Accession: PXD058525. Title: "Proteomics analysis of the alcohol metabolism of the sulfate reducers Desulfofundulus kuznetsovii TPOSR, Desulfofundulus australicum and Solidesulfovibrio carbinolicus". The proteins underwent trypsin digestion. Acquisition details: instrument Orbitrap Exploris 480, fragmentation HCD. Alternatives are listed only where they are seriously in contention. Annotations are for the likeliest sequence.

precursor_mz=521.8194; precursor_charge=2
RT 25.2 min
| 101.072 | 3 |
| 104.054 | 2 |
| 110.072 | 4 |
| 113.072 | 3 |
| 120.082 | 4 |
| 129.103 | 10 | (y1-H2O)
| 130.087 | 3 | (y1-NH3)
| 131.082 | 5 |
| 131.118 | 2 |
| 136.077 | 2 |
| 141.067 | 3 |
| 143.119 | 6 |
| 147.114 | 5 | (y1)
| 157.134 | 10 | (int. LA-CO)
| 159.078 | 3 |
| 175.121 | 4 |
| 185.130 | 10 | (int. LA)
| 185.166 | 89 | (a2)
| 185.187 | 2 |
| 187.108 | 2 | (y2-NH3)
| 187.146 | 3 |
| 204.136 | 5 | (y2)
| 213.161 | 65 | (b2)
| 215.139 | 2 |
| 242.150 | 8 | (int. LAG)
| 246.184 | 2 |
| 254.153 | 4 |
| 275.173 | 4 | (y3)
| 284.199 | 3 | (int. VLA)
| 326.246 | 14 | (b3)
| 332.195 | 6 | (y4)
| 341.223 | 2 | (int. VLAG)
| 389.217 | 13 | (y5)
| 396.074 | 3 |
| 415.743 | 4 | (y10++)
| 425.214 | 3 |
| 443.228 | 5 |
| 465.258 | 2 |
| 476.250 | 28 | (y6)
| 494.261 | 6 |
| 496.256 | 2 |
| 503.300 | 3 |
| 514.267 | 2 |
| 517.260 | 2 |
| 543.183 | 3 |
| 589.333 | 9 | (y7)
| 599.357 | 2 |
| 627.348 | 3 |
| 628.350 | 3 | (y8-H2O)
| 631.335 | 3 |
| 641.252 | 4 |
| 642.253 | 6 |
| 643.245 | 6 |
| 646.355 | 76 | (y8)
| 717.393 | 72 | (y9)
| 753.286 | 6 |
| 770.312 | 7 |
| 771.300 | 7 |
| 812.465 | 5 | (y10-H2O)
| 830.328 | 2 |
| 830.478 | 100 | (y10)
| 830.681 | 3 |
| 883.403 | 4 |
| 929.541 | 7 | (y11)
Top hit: LVLAGLSGGAGK, confident, 99%
Modified residues: none; Calculated mass: 1041.6182 Da; Precursor error: +5.8 ppm; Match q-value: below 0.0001; Protein match: Cobyrinate a,c-diamide synthase (cbiA, A0A4P6HQR1); Position in protein: 7-18; Measured neutral mass: 1041.624 Da; Order taken from the database: none